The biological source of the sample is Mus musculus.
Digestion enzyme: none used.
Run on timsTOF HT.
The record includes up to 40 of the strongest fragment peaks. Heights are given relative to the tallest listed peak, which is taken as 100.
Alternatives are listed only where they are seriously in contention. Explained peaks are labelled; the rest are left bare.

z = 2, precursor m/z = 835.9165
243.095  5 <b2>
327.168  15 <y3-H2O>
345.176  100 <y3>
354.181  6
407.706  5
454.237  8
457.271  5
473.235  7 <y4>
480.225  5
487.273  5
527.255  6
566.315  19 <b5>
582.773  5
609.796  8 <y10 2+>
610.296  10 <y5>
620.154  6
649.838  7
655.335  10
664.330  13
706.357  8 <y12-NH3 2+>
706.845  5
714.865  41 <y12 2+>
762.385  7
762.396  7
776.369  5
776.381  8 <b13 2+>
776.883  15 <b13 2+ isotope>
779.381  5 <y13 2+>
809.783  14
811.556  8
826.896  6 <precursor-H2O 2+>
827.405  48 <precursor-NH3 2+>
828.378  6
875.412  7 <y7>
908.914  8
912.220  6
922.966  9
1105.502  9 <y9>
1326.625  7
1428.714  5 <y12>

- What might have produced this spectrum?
  (ac)-AEPLLTEHQHQPQT - almost certain

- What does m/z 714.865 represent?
  The ion y12 2+ gives the peak at m/z 714.865; it corresponds to the last 12 residues (PLLTEHQHQPQT), charge 2+.